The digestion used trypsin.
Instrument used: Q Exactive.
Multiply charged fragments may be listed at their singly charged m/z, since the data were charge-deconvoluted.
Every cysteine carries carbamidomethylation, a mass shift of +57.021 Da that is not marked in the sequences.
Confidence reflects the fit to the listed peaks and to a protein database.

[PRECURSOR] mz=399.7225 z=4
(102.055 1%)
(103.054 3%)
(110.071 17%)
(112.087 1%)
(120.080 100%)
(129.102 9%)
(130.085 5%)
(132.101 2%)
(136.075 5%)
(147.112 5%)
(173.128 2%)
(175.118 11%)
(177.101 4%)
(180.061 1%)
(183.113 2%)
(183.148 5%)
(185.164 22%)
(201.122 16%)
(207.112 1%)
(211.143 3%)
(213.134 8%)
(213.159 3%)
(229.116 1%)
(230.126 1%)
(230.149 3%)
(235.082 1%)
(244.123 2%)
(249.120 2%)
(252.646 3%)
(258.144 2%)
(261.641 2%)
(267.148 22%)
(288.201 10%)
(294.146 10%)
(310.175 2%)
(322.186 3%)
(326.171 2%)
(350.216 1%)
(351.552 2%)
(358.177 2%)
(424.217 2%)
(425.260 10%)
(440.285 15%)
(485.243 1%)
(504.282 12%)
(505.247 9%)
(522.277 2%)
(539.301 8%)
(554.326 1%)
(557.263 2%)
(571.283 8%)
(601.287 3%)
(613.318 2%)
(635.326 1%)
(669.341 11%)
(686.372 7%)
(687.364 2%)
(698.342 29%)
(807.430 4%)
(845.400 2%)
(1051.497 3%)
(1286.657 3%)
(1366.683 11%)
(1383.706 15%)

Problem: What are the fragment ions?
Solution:
mz,ion
110.071,immonium H
112.087,immonium R-NH3
120.080,immonium F
175.118,y1
183.148,internal PL-CO
185.164,a2
211.143,internal PL
213.134,y3++
213.159,b2
261.641,y4-NH3++
288.201,y2
425.260,y3
522.277,y4-NH3
539.301,y4
669.341,y5-NH3
686.372,y5
698.342,internal PLRDTD
1286.657,y10
1366.683,y11-NH3
1383.706,y11

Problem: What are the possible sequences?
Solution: IVPLRDTDFNHLR - 99%

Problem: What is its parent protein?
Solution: Altered inheritance of mitochondria protein 18, mitochondrial (DASC09_036660, A0AAV5QNQ2, Saccharomycopsis crataegensis), residues 191 to 203.

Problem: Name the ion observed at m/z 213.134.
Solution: m/z 213.134 is due to y3++, that is, the last 3 residues (HLR), charge 2+.

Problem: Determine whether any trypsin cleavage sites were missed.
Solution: The sequence shows 1: after R5.